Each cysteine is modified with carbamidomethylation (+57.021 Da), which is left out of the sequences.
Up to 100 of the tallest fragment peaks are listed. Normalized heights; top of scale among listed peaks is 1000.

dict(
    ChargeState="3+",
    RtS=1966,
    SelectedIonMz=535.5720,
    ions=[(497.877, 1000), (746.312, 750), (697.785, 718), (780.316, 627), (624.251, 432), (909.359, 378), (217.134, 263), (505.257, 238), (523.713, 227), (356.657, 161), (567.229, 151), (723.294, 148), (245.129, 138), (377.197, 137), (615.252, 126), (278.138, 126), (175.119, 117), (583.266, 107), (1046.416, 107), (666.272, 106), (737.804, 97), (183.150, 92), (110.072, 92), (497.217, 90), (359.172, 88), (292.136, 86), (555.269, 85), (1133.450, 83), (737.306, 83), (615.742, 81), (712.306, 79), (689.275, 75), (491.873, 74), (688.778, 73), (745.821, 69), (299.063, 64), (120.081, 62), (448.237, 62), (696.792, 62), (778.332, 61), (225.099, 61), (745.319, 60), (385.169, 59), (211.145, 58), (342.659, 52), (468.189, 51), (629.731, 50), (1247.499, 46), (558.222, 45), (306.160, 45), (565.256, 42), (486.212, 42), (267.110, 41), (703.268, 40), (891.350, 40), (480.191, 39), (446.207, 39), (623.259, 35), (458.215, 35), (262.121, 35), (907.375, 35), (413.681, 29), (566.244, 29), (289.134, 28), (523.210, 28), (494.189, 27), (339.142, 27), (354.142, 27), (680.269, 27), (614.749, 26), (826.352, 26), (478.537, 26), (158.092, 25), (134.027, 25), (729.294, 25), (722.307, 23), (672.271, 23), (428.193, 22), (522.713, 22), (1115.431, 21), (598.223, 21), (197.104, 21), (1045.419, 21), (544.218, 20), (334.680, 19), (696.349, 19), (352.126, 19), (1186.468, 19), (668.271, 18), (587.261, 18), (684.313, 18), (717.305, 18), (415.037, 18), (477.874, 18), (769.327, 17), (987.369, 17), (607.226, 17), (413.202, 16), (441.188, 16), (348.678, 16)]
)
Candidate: IPFN[Deamidated]SHEGGCGAAMR [near certain, 99%]
Mods: deamidation on N4
Formula: C66H101N21O22S2
Precursor mass error: +4.4 ppm
Backbone bonds with an ion: 9 of 14
Source protein: ADP-ribosylhydrolase ARH1 (ADPRH, P54922)
Organism: Homo sapiens
Matched peaks: y14³⁺ at 497.88; y14²⁺ at 746.31; y13²⁺ at 697.79; y12²⁺ at 624.25; y5 at 505.26; y3 at 377.20; y1 at 175.12; y14-NH3²⁺ at 737.80; a2 at 183.15; imm H at 110.07; y14-H2O²⁺ at 737.31; y12-NH3²⁺ at 615.74; y13-NH3²⁺ at 689.28; y13-H2O²⁺ at 688.78; imm F at 120.08; y4 at 448.24; b2 at 211.15; y12 at 1247.50; y11-NH3²⁺ at 558.22; y2 at 306.16; y9-NH3 at 891.35; y2-NH3 at 289.13; int. SHE at 354.14; y1-NH3 at 158.09; y7 at 722.31; y11-NH3 at 1115.43

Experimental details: The sample comes from Homo sapiens. The proteins underwent trypsin digestion. How were the ions fragmented? By HCD.